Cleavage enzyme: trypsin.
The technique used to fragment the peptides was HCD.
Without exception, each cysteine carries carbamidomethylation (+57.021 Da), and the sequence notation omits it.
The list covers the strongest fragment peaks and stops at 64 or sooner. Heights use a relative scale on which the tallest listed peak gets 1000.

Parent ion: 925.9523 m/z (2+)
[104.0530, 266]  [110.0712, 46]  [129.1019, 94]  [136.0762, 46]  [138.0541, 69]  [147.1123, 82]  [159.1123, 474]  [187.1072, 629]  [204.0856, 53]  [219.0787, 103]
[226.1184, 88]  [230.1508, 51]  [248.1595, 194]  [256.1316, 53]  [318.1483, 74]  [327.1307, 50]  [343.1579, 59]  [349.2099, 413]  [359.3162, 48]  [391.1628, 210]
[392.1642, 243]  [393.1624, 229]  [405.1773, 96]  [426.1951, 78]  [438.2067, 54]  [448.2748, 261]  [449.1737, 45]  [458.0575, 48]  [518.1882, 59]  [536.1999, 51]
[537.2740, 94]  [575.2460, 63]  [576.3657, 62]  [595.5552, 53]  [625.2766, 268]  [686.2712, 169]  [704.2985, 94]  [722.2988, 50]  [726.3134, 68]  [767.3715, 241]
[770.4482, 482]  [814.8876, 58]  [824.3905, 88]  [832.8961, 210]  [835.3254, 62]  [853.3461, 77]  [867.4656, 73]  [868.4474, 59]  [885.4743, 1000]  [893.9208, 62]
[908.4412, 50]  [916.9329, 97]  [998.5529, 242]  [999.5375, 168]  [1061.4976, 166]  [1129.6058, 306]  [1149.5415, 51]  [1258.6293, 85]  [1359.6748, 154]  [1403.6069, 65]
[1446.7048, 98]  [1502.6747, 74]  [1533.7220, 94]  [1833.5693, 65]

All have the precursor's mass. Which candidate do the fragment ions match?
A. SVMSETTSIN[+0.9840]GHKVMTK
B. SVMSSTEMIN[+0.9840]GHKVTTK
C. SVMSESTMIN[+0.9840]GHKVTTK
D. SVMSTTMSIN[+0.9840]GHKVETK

The answer is B. Matching the b and y ions to the spectrum gives 8 for A, 21 for B, 19 for C and 8 for D.

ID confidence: secure, 99%
Identified fragments: {"885.4743": "y8", "187.1072": "b2", "770.4482": "y7", "159.1123": "a2", "349.2099": "y3", "1129.6058": "y10", "104.0530": "immonium M", "448.2748": "y4", "998.5529": "y9", "767.3715": "y14²⁺", "832.8961": "y15²⁺", "248.1595": "y2", "1359.6748": "y12", "219.0787": "internal MS", "1446.7048": "y13", "916.9329": "precursor-H2O²⁺", "405.1773": "b4", "129.1019": "y1-H2O", "1533.7220": "y14", "704.2985": "b7-H2O", "824.3905": "y15-NH3²⁺", "1258.6293": "y11", "147.1123": "y1", "853.3461": "b8", "318.1483": "b3", "1502.6747": "b14", "867.4656": "y8-H2O", "1403.6069": "b13", "575.2460": "b6-H2O", "835.3254": "b8-H2O", "576.3657": "y5", "868.4474": "y8-NH3", "438.2067": "internal N[+0.9840]GHK", "230.1508": "y2-H2O", "722.2988": "b7", "110.0712": "immonium H"}